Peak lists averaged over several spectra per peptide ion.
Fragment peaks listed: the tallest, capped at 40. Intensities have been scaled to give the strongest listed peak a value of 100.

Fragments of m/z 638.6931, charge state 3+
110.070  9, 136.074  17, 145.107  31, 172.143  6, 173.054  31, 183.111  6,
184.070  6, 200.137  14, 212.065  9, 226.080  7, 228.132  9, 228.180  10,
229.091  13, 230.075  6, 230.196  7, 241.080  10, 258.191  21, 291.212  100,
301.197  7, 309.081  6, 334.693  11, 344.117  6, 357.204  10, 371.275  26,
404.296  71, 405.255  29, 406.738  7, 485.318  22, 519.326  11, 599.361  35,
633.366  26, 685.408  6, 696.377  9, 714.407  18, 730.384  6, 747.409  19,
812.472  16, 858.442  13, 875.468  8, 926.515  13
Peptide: [+144.1021]-IINNNVNIQNNDIK[+144.1021] [99%]
Mods: an iTRAQ 4-plex tag on the N-terminus and an iTRAQ 4-plex tag on K14 | Intensity explained: 70%
Labelled peaks:
145.107 → tag ion
200.137 → IN-CO internal
228.132 → IN internal
229.091 → NN internal
230.075 → ND internal
230.196 → a1
258.191 → b1
291.212 → y1
344.117 → NND internal
371.275 → b2
404.296 → y2
485.318 → b3
519.326 → y3
599.361 → b4
633.366 → y4
696.377 → b5-NH3
730.384 → y5-NH3
747.409 → y5
812.472 → b6
858.442 → y6-NH3
875.468 → y6
926.515 → b7

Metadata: Species sampled: Plasmodium falciparum. Fragmented using HCD.